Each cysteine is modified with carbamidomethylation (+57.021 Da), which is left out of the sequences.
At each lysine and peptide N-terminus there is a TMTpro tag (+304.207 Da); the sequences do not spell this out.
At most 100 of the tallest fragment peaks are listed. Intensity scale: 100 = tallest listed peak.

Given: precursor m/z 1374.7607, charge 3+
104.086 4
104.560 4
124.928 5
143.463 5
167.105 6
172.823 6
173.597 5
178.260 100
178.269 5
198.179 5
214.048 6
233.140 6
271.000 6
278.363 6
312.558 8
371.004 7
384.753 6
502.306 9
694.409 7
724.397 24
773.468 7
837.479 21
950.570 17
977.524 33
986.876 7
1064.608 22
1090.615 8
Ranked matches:
#1 NFSAIINPPQACILAIGASEDKLIPADNEK - 60%
Fragment annotation: {"y3": 694.409, "y6": 977.524, "y7": 1090.615, "b4": 724.397, "b5": 837.479, "b6": 950.570, "b7": 1064.608}

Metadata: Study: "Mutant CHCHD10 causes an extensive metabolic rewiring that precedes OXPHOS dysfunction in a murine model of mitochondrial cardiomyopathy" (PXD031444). The sample derives from Mus musculus. Experimental condition: material: heart. Proteins were proteolysed with trypsin. Mass spectrometer: Orbitrap Fusion Lumos. Fragmentation method: HCD.